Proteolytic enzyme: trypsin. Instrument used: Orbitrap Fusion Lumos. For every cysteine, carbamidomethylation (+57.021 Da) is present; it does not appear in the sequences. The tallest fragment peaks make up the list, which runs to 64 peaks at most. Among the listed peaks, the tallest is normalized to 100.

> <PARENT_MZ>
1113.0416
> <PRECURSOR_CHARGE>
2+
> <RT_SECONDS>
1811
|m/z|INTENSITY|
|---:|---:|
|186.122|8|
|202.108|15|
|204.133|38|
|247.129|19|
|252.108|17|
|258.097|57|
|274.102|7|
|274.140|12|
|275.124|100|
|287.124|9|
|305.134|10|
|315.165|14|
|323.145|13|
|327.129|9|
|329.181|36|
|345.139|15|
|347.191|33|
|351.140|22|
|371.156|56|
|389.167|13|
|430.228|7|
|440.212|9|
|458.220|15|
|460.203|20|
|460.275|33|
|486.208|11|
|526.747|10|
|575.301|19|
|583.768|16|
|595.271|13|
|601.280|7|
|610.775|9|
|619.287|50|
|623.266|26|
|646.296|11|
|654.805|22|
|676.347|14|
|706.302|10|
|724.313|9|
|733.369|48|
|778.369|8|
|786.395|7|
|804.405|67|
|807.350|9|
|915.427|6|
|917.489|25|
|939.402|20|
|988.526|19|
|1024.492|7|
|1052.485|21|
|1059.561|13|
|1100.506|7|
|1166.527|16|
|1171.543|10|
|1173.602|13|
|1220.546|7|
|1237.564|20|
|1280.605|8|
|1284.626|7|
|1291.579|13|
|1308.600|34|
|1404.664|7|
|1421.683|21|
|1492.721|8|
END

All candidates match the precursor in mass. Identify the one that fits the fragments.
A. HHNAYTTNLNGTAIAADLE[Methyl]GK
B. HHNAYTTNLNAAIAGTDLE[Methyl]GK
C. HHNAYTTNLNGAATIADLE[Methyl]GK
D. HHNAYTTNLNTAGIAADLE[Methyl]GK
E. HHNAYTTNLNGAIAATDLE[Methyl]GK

B = HHNAYTTNLNAAIAGTDLE[Methyl]GK.

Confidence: strong, 90%
Annotated peaks: [(186.122, "y2-18"), (204.133, "y2"), (247.129, "a2"), (252.108, "internal-HN"), (274.102, "internal-GTD"), (275.124, "b2"), (323.145, "internal-HNA"), (329.181, "y3-18"), (345.139, "internal-AGTD"), (347.191, "y3"), (371.156, "b3-18"), (389.167, "b3"), (430.228, "internal-TTNL"), (460.203, "b4"), (460.275, "y4"), (486.208, "internal-HNAY"), (575.301, "y5"), (583.768, "b10^2"), (595.271, "a5"), (610.775, "b11-17^2"), (619.287, "b11^2"), (623.266, "b5"), (646.296, "b12-17^2"), (654.805, "b12^2"), (676.347, "y6"), (706.302, "b6-18"), (724.313, "b6"), (733.369, "y7"), (786.395, "y8-18"), (804.405, "y8"), (807.350, "b7-18"), (917.489, "y9"), (939.402, "b8"), (988.526, "y10"), (1024.492, "a9"), (1052.485, "b9"), (1059.561, "y11"), (1166.527, "b10"), (1173.602, "y12"), (1220.546, "b11-17"), (1237.564, "b11"), (1280.605, "a12"), (1291.579, "b12-17"), (1308.600, "b12"), (1404.664, "b13-17"), (1421.683, "b13"), (1492.721, "b14")]